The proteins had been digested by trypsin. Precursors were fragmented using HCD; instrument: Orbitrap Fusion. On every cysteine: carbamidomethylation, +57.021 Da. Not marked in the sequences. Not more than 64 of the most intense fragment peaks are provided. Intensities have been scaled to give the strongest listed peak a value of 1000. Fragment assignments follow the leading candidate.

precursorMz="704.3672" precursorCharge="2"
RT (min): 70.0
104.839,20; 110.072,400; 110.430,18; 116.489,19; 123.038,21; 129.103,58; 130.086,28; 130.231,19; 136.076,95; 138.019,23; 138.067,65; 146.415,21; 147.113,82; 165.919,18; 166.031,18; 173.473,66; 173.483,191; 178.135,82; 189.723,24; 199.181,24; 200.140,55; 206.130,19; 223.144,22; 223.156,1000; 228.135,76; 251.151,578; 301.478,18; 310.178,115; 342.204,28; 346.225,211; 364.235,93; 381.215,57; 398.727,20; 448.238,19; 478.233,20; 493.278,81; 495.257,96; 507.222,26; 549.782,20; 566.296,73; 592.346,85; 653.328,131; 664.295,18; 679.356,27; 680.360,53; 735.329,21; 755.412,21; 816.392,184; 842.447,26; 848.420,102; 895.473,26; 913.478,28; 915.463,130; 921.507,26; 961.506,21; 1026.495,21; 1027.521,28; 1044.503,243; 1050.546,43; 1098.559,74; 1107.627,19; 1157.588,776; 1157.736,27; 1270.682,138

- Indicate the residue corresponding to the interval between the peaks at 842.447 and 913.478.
  With a residue mass of 71.037, alanine (A) matches the gap of 71.031.

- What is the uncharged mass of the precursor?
  1406.720 Da, i.e. (m/z − 1.00728) × 2.

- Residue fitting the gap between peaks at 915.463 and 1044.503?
  The match is glutamate (E): gap 129.040, residue mass 129.043.

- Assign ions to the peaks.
  110.07 = imm H; 129.10 = y1-H2O; 130.09 = y1-NH3; 136.08 = imm Y; 147.11 = y1; 223.16 = a2; 251.15 = b2; 310.18 = y2; 342.20 = IEV internal; 346.23 = b3-H2O; 364.24 = b3; 381.22 = y3; 448.24 = b8-H2O++; 478.23 = y4-NH3; 493.28 = b4; 495.26 = y4; 549.78 = b10++; 566.30 = y5; 592.35 = b5; 653.33 = y6; 755.41 = b6; 816.39 = y7; 842.45 = b7; 895.47 = b8-H2O; 913.48 = b8; 915.46 = y8; 1026.50 = y9-H2O; 1027.52 = b9; 1044.50 = y9; 1098.56 = b10; 1157.59 = y10; 1270.68 = y11

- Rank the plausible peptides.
    HIIEVYSANAYK - 99%